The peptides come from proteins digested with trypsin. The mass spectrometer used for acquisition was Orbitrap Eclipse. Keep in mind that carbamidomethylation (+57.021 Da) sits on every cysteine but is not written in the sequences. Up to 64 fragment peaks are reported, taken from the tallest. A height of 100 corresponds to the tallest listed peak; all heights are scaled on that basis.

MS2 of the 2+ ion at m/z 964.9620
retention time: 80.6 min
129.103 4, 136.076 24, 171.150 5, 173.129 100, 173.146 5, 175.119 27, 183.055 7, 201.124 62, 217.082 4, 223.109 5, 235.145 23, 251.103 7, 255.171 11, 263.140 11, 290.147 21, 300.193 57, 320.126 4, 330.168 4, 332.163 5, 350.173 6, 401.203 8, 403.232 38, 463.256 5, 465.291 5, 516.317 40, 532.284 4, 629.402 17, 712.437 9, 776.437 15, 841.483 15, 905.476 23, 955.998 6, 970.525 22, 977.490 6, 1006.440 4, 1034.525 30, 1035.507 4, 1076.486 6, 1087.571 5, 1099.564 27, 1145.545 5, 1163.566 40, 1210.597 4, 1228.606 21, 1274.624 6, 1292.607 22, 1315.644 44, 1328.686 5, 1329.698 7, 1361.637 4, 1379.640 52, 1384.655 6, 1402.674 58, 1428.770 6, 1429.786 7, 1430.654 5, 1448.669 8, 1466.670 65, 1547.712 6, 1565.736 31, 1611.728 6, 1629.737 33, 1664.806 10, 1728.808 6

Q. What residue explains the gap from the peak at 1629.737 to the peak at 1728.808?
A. The gap comes to 99.071. The residue that fits is valine (V), residue mass 99.068.

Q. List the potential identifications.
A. SIVYSSEEEEM[Oxidation]ILLDR
Match probability: 0.99

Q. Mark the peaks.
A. y1 at 175.119, y2 at 290.147, y3 at 403.232, y4 at 516.317, y5 at 629.402, y6 at 776.437, y7 at 905.476, y8 at 1034.525, y9 at 1163.566, y10 at 1292.607, y11 at 1379.640, y12 at 1466.670, y13 at 1629.737, y14 at 1728.808, b2 at 201.124, b3 at 300.193, b4 at 463.256, y6-CH4SO at 712.437, y7-CH4SO at 841.483, y8-CH4SO at 970.525, y9-CH4SO at 1099.564, y9-H2O at 1145.545, y10-CH4SO at 1228.606, y11-CH4SO at 1315.644, y11-H2O at 1361.637, y12-CH4SO at 1402.674, y12-H2O at 1448.669, y13-CH4SO at 1565.736, y13-H2O at 1611.728, y14-CH4SO at 1664.806, b5-H2O at 532.284, b9-H2O at 1006.440, a2 at 173.129, SE internal at 217.082, YS-CO internal at 223.109, VY-CO internal at 235.145, YS internal at 251.103, VY internal at 263.140, VYS-H2O internal at 332.163, VYS internal at 350.173, Y immonium at 136.076